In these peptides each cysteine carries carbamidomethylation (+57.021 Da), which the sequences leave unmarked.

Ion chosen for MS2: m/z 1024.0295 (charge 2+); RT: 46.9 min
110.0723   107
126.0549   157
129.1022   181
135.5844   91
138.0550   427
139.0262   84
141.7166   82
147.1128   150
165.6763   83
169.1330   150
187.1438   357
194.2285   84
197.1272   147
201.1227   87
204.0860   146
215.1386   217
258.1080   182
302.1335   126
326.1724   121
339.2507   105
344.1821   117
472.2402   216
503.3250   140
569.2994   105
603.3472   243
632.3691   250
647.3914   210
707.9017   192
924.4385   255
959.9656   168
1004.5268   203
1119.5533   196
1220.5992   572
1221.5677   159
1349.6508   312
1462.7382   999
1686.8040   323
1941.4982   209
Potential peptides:
1) TIEQILETDKEDESLRK (prob. 99%)
Elemental formula: C86H147N23O34
Explained intensity: 56%
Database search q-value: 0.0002
Protein match: Rho GDP-dissociation inhibitor 3 (LOC409741, A0A7M7MP93)
Position in protein: 860-876
Residues whose order the peaks leave open: T1-I2, K10-D12, S14-R16
Peak annotations:
110.0723   107 [?]
126.0549   157 [?]
129.1022   181 [y1-H2O]
135.5844   91 [?]
138.0550   427 [?]
139.0262   84 [?]
141.7166   82 [?]
147.1128   150 [y1]
165.6763   83 [?]
169.1330   150 [?]
187.1438   357 [a2]
194.2285   84 [?]
197.1272   147 [b2-H2O]
201.1227   87 [int. SL]
204.0860   146 [?]
215.1386   217 [b2]
258.1080   182 [int. EQ]
302.1335   126 [?]
326.1724   121 [b3-H2O]
339.2507   105 [?]
344.1821   117 [b3]
472.2402   216 [b4]
503.3250   140 [y4]
569.2994   105 [?]
603.3472   243 [?]
632.3691   250 [y5]
647.3914   210 [?]
707.9017   192 [?]
924.4385   255 [?]
959.9656   168 [?]
1004.5268   203 [y8]
1119.5533   196 [y9]
1220.5992   572 [y10]
1221.5677   159 [?]
1349.6508   312 [y11]
1462.7382   999 [y12]
1686.8040   323 [?]
1941.4982   209 [?]

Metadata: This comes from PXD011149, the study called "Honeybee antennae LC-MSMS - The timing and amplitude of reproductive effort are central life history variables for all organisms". organism=Apis mellifera. Digestion enzyme: trypsin. For these measurements the instrument was Q Exactive.